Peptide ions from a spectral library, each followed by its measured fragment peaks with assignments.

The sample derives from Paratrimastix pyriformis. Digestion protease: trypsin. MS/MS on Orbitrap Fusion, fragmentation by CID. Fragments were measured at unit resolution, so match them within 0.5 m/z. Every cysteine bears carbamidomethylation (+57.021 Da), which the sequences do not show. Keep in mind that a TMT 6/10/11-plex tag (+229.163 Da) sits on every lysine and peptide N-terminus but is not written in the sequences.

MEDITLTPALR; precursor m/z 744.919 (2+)
230.2,76
333.2,45 <a1>
361.2,62 <b1>
376.3,29
439.3,120 <y4-NH3>
456.3,130 <y4>
462.2,43 <a2>
490.2,159 <b2>
508.3,107
511.1,26
517.2,35
546.8,27
557.2,101 <y5>
604.2,30
605.2,1000 <b3>
606.1,51 <b3+i>
647.9,43
657.8,31
670.3,100 <y6>
687.0,39
690.3,30 <a4>
695.4,41
710.2,31
712.9,27
717.5,29
718.3,133 <b4>
722.9,559
724.1,59
726.9,73
727.8,25
728.5,40
732.2,28
733.1,35
733.8,34
735.9,323 <precursor-H2O²⁺>
736.9,27
771.5,205 <y7>
775.4,32
801.4,41 <b5-H2O>
819.5,141 <b5>
840.4,49
866.4,29
884.1,67
884.7,929 <y8>
886.8,37
914.5,91 <b6-H2O>
932.5,169 <b6>
981.5,31 <y9-H2O>
989.5,81
999.7,212 <y9>
1015.5,136 <b7-H2O>
1016.3,26 <b7-H2O+i>
1022.3,27
1033.6,318 <b7>
1097.9,34
1128.8,195 <y10>
1201.7,60 <b9>
1259.8,86
1314.7,90 <b10>
1330.8,71
1331.8,98
1332.8,162
1333.8,175
1334.8,88
Estimated confidence: secure

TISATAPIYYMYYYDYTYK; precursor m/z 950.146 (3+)
376.4,328 <y1>
377.2,65 <y1+i>
444.3,37 <b2>
492.9,68
539.3,600 <y2>
540.4,109 <y2+i>
574.6,298 <b9²⁺>
602.4,37 <b4>
605.1,37
622.4,36 <y3-H2O>
640.4,304 <y3>
641.4,89 <y3+i>
656.1,793 <b10²⁺>
703.4,68 <b5>
721.6,615 <b11²⁺>
722.6,37
756.3,36
774.5,440 <b6>
775.7,129
785.4,48 <y4-H2O>
802.1,36
803.3,1000 <b12²⁺ or y4>
804.7,66
884.3,248
884.9,343 <b13²⁺>
885.9,41
900.4,68 <y5-H2O>
901.6,42
918.5,287 <y5>
919.5,119 <y5+i>
932.9,46 <y11²⁺>
938.6,98
966.3,221 <b14²⁺>
984.7,160 <b8>
985.8,68 <b8+i>
1023.9,67 <b15²⁺>
1038.6,37
1063.6,83 <y6-H2O>
1064.5,39
1081.6,345 <y6>
1082.6,186 <y6+i>
1083.5,38
1096.2,40 <b16-H2O²⁺>
1105.6,388
1146.5,56 <b17-H2O²⁺>
1147.1,78
1147.9,174 <b9>
1148.8,74 <b9+i>
1156.1,872
1228.7,991
1237.6,84 <b18²⁺>
1244.7,114 <y7>
1245.6,115
1272.7,81
1273.6,89
1310.9,105 <b10>
1311.8,64 <b10+i>
1407.8,88 <y8>
1408.7,57 <y8+i>
1441.9,99 <b11>
1442.9,80 <b11+i>
1604.9,68 <b12>
1606.0,37 <b12+i>
1769.0,59
Estimated confidence: secure

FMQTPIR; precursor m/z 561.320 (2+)
175.1,176 <y1>
176.0,28
183.2,78
211.2,43
230.3,195
236.3,27
271.2,32 <y2-NH3>
349.3,53 <a1>
350.2,28
360.2,99
368.3,340
376.4,29
377.3,237 <b1>
385.3,114 <y3>
408.7,41
423.5,30
442.5,34
451.2,33
468.3,41 <y4-H2O>
469.2,37
486.4,82 <y4>
487.7,38
494.7,92
508.3,214 <b2>
529.1,31
530.7,63
534.6,30
539.3,1000
540.2,202
543.7,56
545.6,50
547.1,29
549.5,40
552.3,402 <precursor-H2O²⁺>
553.0,54
555.5,49
608.3,32 <a3>
614.3,157 <y5>
618.2,29
636.2,384 <b3>
653.4,27
693.3,190
694.3,30
709.6,92
719.4,170 <b4-H2O>
720.5,39 <b4-H2O+i>
737.4,886 <b4>
738.6,39
745.4,355 <y6>
746.7,33
760.4,36
767.5,49
790.1,35
859.6,32
892.5,208
919.5,127 <a6>
920.4,49
947.5,519 <b6>
949.0,35
963.5,625
964.5,520
965.5,104
966.5,96
967.5,297
Estimated confidence: secure

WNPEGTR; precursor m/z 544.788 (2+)
175.1,96 <y1>
230.3,177
254.2,72
259.2,31
298.3,47
316.2,81
333.2,553 <y3>
334.3,42
370.1,33
376.4,44
388.4,55
416.2,159 <b1>
433.3,33
448.6,108
462.5,125
476.2,104
480.8,1000
482.0,39
486.2,45
487.2,46
490.8,113
499.5,65
502.4,47 <a2>
504.6,85
506.1,38
508.8,94
513.0,54
513.8,214
514.9,39
518.4,125
522.8,164
524.0,145
525.0,32
527.0,131
529.1,74
530.3,485 <b2>
531.3,65 <b2+i>
535.9,287 <precursor-H2O²⁺>
539.1,32
559.2,208 <y5>
602.2,34
616.3,240
617.2,65
627.3,30 <b3>
641.7,44
656.1,60
673.3,227 <y6>
678.8,38
714.9,86
728.4,119
756.4,843 <b4>
757.9,53
801.4,219
802.5,45
813.3,140 <b5>
859.5,164
870.3,37
886.3,36
914.4,123 <b6>
930.4,152
931.4,178
932.4,119
933.5,288
934.5,142
Estimated confidence: secure

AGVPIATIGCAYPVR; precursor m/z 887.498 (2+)
273.3,22 <a1>
301.3,65 <b1>
330.3,21 <a2>
354.4,14
357.3,11
358.3,190 <b2>
371.2,22 <y3>
411.4,15
428.5,13
429.4,195 <a3>
456.3,14
457.4,393 <b3>
458.4,21 <b3+i>
467.9,18
534.3,12
603.4,35
604.2,17
605.3,19
639.5,18
647.3,21
648.3,19
667.4,45 <b5>
732.3,15
738.4,41 <b6>
760.3,40
761.4,24
762.5,17
821.4,15
822.4,81 <y7>
839.6,42 <b7>
841.9,60
855.9,22
860.9,14
865.4,35
866.4,35
871.2,14
878.6,58 <precursor-H2O²⁺>
935.3,34
952.6,23 <b8>
1009.6,15
1013.6,49
1014.6,44
1036.5,49 <y9>
1107.8,97 <y10>
1169.7,17 <b10>
1170.6,13 <b10+i>
1171.7,17
1220.8,25 <y11>
1240.8,33 <b11>
1299.8,17
1300.9,13
1317.8,1000 <y12>
1318.7,177 <y12+i>
1319.8,43
1403.9,77 <b12>
1416.9,35 <y13>
1473.9,76 <y14>
1545.0,45
1599.9,21 <b14>
1616.0,58
1617.0,61
1617.9,24
1619.0,36
1619.9,39
Estimated confidence: secure